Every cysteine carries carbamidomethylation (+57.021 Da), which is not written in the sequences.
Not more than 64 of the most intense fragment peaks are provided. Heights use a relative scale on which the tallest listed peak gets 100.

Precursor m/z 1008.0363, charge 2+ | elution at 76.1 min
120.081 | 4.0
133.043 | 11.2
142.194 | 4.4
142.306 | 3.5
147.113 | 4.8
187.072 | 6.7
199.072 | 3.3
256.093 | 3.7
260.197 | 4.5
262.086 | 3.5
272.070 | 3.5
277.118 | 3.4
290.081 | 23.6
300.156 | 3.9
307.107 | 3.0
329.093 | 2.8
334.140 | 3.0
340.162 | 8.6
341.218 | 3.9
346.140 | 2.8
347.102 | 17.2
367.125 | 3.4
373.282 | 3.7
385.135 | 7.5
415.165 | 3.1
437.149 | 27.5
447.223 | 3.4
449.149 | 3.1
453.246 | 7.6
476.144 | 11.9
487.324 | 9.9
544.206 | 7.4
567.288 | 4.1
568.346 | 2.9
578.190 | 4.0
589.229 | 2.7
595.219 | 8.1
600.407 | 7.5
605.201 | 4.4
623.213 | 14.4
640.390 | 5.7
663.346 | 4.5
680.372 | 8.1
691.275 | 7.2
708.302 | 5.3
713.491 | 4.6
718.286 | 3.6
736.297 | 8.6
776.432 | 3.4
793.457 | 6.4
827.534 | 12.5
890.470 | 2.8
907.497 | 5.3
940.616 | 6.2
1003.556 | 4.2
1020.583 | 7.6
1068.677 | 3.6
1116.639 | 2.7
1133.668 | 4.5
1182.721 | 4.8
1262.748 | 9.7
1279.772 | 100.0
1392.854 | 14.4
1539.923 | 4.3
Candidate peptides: {"GECEFLPNQINLLNLLK": "99%"}
Modified residues: only the fixed ones; Chemical formula: C90H147N23O27S; Monoisotopic mass: 2014.0557 Da; Bond coverage: 15 of 16; Source protein: Integrin alpha-6-like isoform X1 (LOC116297962, A0A6P8IBG7); Residues: 888-904; Precursor neutral mass: 2014.058 Da; Order not fixed by the main ion series: G1-E2
Ions assigned: 120.081 imm. F; 133.043 imm. C(cam); 147.113 y(1)+; 187.072 b(2)+; 260.197 y(2)+; 262.086 int EC-CO; 272.070 int EC-H2O; 277.118 int EF; 290.081 int EC; 329.093 b(3)-H2O+; 340.162 int PNQ; 341.218 int INL; 347.102 b(3)+; 373.282 y(3)+; 437.149 int CEF; 453.246 int LPNQ; 476.144 b(4)+; 487.324 y(4)+; 567.288 int PNQIN; 595.219 a(5)+; 600.407 y(5)+; 605.201 b(5)-H2O+; 623.213 b(5)+; 640.390 y(11)++; 680.372 int PNQINL; 708.302 a(6)+; 713.491 y(6)+; 718.286 b(6)-H2O+; 736.297 b(6)+; 827.534 y(7)+; 940.616 y(8)+; 1068.677 y(9)+; 1182.721 y(10)+; 1262.748 y(11)-NH3+; 1279.772 y(11)+; 1392.854 y(12)+; 1539.923 y(13)+

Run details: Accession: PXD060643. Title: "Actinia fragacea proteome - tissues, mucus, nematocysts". Species sampled: Actinia fragacea. Conditions of this sample: extract: SDT buffer protein extract, trypsin digest. The protease here was trypsin. Measured on Q Exactive HF (HCD).